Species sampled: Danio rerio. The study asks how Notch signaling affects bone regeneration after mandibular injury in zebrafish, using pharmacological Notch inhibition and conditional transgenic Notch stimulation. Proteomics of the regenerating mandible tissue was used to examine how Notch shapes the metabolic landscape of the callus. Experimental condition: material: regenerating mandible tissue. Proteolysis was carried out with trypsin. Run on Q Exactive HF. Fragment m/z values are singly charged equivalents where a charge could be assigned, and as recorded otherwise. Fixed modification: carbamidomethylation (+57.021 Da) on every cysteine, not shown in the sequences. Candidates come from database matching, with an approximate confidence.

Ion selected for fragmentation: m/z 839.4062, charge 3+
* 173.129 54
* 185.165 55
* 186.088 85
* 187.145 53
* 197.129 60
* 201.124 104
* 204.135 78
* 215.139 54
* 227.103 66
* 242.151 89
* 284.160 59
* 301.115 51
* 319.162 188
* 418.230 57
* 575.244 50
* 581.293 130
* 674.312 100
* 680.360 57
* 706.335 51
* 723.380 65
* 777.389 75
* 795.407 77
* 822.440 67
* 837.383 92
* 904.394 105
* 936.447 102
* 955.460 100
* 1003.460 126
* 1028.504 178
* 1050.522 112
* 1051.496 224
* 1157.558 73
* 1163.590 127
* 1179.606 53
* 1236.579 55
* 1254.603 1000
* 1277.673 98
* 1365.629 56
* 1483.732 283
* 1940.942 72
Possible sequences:
#1 GQDFEMLTVLQPEGYQVYVN[+0.9840]GK (prob. 90%)
PTMs: deamidation on N20 | Formula: C113H170N26O37S | Backbone bonds with an ion: 10 of 21 | Protein's organism: Danio rerio
Peak labels:
m/z 204.135: y2 +GK
m/z 319.162: y3 +N[+0.9840]
m/z 418.230: y4 +V
m/z 581.293: y5 +Y
m/z 680.360: y6 +V
m/z 1028.504: y9 +GYQ
m/z 1157.558: y10 +E
m/z 1254.603: y11 +P
m/z 186.088: b2 +GQ
m/z 301.115: b3 +D
m/z 1365.629: y12-NH3
m/z 904.394: b8-H2O
m/z 1003.460: b9-H2O
m/z 173.129: int TV-CO
m/z 187.145: int LT-CO
m/z 197.129: int LT-H2O
m/z 201.124: int TV
m/z 215.139: int LT
m/z 227.103: int PE
m/z 242.151: int LQ
m/z 575.244: int PEGYQ
m/z 674.312: int PEGYQV